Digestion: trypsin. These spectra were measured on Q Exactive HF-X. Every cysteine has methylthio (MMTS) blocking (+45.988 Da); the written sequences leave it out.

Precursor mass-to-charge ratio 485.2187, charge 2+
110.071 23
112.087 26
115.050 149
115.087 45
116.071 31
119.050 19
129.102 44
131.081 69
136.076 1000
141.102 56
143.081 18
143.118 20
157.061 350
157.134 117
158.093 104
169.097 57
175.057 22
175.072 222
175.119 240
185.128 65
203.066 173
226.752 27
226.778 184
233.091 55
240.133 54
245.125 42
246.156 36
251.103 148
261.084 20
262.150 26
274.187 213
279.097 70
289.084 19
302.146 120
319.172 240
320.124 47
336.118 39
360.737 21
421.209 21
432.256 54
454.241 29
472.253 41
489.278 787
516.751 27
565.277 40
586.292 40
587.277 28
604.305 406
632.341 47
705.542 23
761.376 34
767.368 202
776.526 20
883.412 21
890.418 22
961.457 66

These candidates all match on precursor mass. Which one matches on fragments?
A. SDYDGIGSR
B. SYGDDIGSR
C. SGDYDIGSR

Best fit: A

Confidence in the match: high, 99%
What each peak is: imm(Y) 136.076 | y5 489.278 | y6 604.305 | y1 175.119 | y3 319.172 | a2 175.072 | y7 767.368 | b2 203.066 | int. DY-CO 251.103 | y3-NH3 302.146 | y1-NH3 158.093 | int. DY 279.097 | y4 432.256 | y2-NH3 245.125 | y5-NH3 472.253 | y6-H2O 586.292 | int. YDG 336.118 | y6-NH3 587.277 | y2 262.150 | imm(R-NH3) 112.087